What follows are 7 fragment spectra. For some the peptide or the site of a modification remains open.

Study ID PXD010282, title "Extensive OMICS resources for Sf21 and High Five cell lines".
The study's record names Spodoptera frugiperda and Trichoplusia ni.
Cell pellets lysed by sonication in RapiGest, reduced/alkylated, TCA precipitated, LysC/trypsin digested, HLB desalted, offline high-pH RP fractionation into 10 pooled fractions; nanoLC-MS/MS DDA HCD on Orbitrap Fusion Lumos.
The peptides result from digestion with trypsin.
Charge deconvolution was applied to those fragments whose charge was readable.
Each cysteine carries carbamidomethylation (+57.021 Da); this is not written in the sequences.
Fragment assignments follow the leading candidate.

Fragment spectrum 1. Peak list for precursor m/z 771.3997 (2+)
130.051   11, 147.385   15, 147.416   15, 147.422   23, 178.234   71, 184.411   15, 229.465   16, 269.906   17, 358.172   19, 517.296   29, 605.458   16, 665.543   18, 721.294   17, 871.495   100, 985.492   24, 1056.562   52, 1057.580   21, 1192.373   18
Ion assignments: 517.296 y5, 871.495 y9, 1056.562 y11, 358.172 b4
Call: ASQAQANPASVGAEIK, 90%
PTMs: none
Precursor mass error: +0.2 ppm
Bonds covered: 4 of 15
Source protein: Coiled-coil domain-containing protein AGAP005037 isoform X1 (LOC113504335, A0A7E5WNY7)
Organism: Trichoplusia ni
Precursor neutral mass: 1540.785 Da

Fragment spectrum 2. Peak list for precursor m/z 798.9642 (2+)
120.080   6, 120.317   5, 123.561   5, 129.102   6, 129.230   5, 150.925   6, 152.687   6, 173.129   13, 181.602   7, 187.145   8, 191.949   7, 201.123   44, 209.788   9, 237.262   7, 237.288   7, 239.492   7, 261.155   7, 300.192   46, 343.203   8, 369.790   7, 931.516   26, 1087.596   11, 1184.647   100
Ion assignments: 931.516 y9, 1087.596 y11, 1184.647 y12, 201.123 b2, 300.192 b3, 129.102 y1-H2O, 173.129 a2
Call: SIVLPGVGAITIVDDK, 90%
PTMs: none
Precursor mass error: +0.3 ppm
Bonds covered: 5 of 15
Precursor neutral mass: 1595.914 Da

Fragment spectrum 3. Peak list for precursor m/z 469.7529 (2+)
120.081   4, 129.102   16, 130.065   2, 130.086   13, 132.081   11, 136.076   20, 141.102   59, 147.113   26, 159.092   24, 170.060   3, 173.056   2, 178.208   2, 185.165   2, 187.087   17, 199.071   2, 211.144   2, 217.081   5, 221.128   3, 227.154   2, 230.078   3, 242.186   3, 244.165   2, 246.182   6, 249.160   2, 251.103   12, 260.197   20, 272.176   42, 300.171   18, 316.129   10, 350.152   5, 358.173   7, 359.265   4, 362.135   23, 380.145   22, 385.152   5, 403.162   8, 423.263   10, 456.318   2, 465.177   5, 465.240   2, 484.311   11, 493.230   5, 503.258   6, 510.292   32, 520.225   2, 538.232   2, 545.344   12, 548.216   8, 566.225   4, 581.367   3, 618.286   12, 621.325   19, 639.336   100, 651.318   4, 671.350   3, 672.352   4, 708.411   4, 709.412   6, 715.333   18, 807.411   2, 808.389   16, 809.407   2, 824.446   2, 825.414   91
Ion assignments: 147.113 y1, 260.197 y2, 423.263 y3, 510.292 y4, 639.336 y5, 825.414 y6, 300.171 b2, 129.102 y1-H2O, 130.086 y1-NH3, 242.186 y2-H2O, 621.325 y5-H2O, 807.411 y6-H2O, 808.389 y6-NH3, 272.176 a2, 199.071 ES-H2O internal, 217.081 ES internal, 251.103 SY internal, 316.129 WE internal, 362.135 ESY-H2O internal, 380.145 ESY internal, 385.152 WES-H2O internal, 403.162 WES internal, 493.230 ESYI internal, 566.225 WESY internal, 136.076 Y immonium, 159.092 W immonium
Call: LWESYIK, 99%
PTMs: none
Precursor mass error: +0.3 ppm
Bonds covered: 6 of 6
Precursor neutral mass: 937.491 Da

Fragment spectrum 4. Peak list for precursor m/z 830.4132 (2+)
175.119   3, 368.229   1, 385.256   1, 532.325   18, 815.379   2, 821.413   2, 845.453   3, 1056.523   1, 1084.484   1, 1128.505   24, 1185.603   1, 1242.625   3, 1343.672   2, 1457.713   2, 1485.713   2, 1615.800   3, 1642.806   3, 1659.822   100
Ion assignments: 175.119 y1, 385.256 y3, 532.325 y4, 845.453 y7, 815.379 b11, 1128.505 b14, 1485.713 b17, 368.229 y3-NH3, 1185.603 y11-NH3, 1242.625 y12-NH3, 1343.672 y13-NH3, 1457.713 a17, 821.413 parent-H2O++, 1659.822 parent
Call: GGGGATGGGSRPTDFPLR, 60%
Precursor neutral mass: 1658.812 Da

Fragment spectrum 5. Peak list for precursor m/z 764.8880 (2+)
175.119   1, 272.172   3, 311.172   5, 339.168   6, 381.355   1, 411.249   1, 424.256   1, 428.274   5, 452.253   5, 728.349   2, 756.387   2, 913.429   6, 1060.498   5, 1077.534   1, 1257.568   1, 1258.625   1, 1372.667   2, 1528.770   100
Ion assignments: 175.119 y1, 272.172 y2, 428.274 y3, 1077.534 y9, 339.168 b3, 452.253 b4, 411.249 y3-NH3, 728.349 y6-NH3, 913.429 y8-NH3, 1060.498 y9-NH3, 311.172 a3, 424.256 a4, 756.387 parent-NH3++, 1528.770 parent
Call: (-17.03)-QNILFGQAMDRPR, 90%
PTMs: cyclisation to pyroglutamate on the N-terminus
Precursor mass error: -0.1 ppm
Bonds covered: 5 of 12
Source protein: Multidrug resistance-associated protein 4-like (LOC113493562, A0A7E5VGG8)
Organism: Trichoplusia ni
Precursor neutral mass: 1527.761 Da

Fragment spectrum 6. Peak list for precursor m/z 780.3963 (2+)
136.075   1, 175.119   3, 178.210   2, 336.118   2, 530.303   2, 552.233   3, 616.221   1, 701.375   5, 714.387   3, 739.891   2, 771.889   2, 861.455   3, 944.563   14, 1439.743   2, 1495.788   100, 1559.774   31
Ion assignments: 175.119 y1, 944.563 y8, 530.303 y9++, 616.221 b5, 701.375 y6-NH3, 552.233 b5-CH4SO, 771.889 parent-NH3++
Call: (-17.03)-QM(+15.99)IEDLISSVNRR, 90%
PTMs: cyclisation to pyroglutamate on the N-terminus and oxidation on M2
Precursor mass error: +0.5 ppm
Bonds covered: 3 of 12
Precursor neutral mass: 1558.778 Da

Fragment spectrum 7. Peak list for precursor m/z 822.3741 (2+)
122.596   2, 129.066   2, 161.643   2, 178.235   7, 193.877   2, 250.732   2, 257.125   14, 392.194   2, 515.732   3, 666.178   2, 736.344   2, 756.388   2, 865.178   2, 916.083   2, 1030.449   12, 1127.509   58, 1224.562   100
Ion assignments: 1030.449 y10, 515.732 y10++, 1127.509 y11, 1224.562 y12, 129.066 b2, 257.125 b3
Call: GAQYPPPGHSSSSSER, 90%
PTMs: none
Precursor mass error: +0.1 ppm
Bonds covered: 5 of 15
Source protein: Arginine/serine-rich coiled-coil protein 2 isoform X1 (LOC113502812, A0A7E5WHT5)
Organism: Trichoplusia ni
Precursor neutral mass: 1642.734 Da